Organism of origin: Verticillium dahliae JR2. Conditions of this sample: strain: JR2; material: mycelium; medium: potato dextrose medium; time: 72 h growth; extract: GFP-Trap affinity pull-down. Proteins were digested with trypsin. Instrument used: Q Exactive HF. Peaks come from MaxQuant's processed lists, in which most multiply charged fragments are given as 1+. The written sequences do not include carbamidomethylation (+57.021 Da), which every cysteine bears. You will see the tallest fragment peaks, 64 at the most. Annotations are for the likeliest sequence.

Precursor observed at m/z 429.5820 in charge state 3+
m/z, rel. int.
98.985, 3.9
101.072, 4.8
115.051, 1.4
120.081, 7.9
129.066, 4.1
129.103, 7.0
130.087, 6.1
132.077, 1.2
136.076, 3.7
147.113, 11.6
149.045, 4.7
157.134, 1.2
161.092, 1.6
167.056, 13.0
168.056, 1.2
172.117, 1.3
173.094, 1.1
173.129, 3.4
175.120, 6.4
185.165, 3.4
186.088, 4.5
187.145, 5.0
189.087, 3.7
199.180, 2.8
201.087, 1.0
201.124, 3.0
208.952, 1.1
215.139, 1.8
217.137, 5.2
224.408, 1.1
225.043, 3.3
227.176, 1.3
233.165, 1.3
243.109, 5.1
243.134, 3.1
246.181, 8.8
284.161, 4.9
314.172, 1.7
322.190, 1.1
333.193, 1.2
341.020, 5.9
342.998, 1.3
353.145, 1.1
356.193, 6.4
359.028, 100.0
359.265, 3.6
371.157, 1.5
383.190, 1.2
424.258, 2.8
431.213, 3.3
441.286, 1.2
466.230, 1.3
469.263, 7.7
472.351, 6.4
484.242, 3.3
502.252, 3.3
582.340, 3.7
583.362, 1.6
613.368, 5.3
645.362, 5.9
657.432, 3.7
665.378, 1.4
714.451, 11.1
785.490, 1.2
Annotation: 147.113 (y1 +K) | 246.181 (y2 +V) | 359.265 (y3 +I) | 472.351 (y4 +L) | 657.432 (y6 +GQ) | 714.451 (y7 +G) | 785.490 (y8 +A) | 189.087 (b2 +TS) | 431.213 (b4 +IE) | 502.252 (b5 +A) | 129.103 (y1-H2O) | 130.087 (y1-NH3) | 284.161 (b3-H2O) | 484.242 (b5-H2O) | 161.092 (a2) | 186.088 (int(AGG)) | 243.109 (int(GGQ)) | 314.172 (int(IEA)) | 356.193 (int(GGQL)) | 101.072 (immonium Q)
Potential peptides: {"TSIEAAGGQLIVK": "99%"}
Mods: none | Monoisotopic mass: 1285.7242 Da | Intensity explained: 31% | Protein match: Eukaryotic translation initiation factor 2 subunit alpha (BJF96_g7903, A0A2J8BVP1) | Location: 256-268 | Protein's organism: Verticillium dahliae | Order not fixed by the main ion series: T1-S2, I3-E4, G8-Q9